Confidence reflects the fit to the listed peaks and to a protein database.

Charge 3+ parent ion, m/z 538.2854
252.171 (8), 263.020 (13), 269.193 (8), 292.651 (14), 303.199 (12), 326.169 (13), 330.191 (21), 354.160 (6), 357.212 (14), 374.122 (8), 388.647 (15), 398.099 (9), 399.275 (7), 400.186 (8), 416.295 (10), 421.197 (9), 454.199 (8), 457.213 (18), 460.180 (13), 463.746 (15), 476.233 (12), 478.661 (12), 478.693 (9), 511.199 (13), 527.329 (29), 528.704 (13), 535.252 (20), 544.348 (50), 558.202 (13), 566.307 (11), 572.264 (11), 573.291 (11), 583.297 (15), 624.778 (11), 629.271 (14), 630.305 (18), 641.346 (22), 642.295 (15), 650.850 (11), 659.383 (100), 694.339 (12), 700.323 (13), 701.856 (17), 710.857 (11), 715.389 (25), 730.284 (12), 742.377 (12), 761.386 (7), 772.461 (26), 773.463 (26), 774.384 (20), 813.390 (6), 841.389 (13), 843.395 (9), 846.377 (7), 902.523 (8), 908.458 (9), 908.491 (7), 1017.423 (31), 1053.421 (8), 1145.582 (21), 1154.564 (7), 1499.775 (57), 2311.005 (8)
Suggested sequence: (+26.02)-IAEKDEEIDQLKR (85%)
PTMs: an acetaldehyde adduct on the N-terminus
Calculated monoisotopic mass: 1611.8468 Da
Bonds covered: 7 of 12
Marked peaks:
m/z 330.191: y5++
m/z 399.275: y3-NH3
m/z 416.295: y3
m/z 421.197: b7++
m/z 527.329: y4-NH3
m/z 535.252: b9++
m/z 544.348: y4
m/z 573.291: y9++
m/z 583.297: b5
m/z 659.383: y5
m/z 694.339: b6-H2O
m/z 701.856: y11++
m/z 710.857: b12-H2O++
m/z 772.461: y6
m/z 813.390: a7
m/z 841.389: b7
m/z 1145.582: y9

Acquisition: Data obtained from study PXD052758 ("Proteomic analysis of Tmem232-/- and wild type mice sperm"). The analysed material came from Mus musculus. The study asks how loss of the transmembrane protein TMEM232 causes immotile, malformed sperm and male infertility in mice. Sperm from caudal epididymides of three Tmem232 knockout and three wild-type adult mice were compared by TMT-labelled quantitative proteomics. Sample conditions: material: sperm from caudal epididymis; time: 8 weeks old; multiplexed genotypes: Tmem232 knockout and wild type. Digestion was done with trypsin. Note that the instrument was timsTOF Pro. Processing: isotope clusters collapsed and converted to charge 1; other peaks left as measured.